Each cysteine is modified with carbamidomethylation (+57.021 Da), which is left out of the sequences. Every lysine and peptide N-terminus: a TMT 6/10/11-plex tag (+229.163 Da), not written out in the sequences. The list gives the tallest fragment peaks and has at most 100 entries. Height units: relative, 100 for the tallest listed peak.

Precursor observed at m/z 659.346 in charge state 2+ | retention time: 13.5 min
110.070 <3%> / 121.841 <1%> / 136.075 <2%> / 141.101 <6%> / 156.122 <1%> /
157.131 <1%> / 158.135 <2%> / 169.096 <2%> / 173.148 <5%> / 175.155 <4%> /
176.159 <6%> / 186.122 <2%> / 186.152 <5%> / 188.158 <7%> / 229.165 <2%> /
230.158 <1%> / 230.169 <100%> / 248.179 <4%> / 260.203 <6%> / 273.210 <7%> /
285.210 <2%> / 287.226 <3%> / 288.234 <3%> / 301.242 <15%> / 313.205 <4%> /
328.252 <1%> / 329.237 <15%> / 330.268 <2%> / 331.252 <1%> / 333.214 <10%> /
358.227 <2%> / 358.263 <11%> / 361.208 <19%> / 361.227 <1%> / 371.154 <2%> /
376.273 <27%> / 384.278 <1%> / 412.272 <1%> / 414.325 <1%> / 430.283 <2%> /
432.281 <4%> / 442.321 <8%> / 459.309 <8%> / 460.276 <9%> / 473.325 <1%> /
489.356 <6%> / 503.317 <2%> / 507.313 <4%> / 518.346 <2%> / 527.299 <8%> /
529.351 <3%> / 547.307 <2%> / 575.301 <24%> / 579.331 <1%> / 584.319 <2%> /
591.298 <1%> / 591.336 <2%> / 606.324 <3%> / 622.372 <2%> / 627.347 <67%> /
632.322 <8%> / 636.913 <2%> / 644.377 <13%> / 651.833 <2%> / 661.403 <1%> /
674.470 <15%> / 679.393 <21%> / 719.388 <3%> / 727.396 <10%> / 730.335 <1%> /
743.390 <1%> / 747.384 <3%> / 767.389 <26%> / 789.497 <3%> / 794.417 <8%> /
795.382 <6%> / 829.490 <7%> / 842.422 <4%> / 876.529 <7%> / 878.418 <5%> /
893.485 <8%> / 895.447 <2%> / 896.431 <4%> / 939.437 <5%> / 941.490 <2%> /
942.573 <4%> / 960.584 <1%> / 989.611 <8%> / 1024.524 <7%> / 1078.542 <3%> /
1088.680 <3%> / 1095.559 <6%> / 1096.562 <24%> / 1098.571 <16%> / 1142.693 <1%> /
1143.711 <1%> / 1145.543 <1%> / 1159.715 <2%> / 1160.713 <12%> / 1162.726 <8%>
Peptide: MVDGYM[+15.9949]K (98%)
Theoretical neutral mass: 1316.6874 Da; Matched intensity: 51%
Fragment assignments:
imm(Y): 136.075
whole tag: 230.169
a1: 333.214
y1-H2O: 358.263
b1: 361.208
y1: 376.273
a2: 432.281
y2-CH4SO: 459.309
b2: 460.276
a3: 547.307
b3: 575.301
y3-CH4SO: 622.372
p-CH4SO(2+): 627.347
b4: 632.322
y4-CH4SO: 679.393
y4: 743.390
a5: 767.389
y5-CH4SO: 794.417
b5: 795.382
b6-CH4SO: 878.418
y6-CH4SO: 893.485

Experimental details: Proteins were subjected to digestion with trypsin. Fragmentation was carried out by HCD.